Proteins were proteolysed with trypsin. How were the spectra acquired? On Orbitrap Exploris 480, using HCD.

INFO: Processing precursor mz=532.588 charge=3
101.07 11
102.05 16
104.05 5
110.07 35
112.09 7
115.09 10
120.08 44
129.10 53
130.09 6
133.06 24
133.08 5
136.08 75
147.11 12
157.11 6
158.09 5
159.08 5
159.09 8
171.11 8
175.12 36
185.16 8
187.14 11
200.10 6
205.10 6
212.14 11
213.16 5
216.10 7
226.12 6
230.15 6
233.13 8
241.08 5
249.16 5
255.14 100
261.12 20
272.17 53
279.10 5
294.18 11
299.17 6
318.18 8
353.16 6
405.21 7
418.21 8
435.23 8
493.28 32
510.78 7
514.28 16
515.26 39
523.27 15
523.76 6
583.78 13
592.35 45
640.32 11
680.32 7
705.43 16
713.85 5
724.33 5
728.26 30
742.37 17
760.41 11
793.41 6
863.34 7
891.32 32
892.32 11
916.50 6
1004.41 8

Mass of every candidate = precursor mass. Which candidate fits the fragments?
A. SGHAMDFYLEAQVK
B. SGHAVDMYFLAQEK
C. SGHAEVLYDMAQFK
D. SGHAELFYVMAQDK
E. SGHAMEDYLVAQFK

(E)
For the b and y ions, the match counts are 2 for A, 3 for B, 4 for C, 3 for D and 9 for E.

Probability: 0.99
Fragment annotation: immonium Y at 136.08, y1-H2O at 129.10, y5 at 592.35, immonium F at 120.08, immonium H at 110.07, b8 at 891.32, y4 at 493.28, b7 at 728.26, y6 at 705.43, immonium E at 102.05, y1 at 147.11, immonium Q at 101.07, y2 at 294.18, b9 at 1004.41, a8 at 863.34, y3-NH3 at 405.21, b4 at 353.16, y1-NH3 at 130.09, internal-VAQ at 299.17, immonium M at 104.05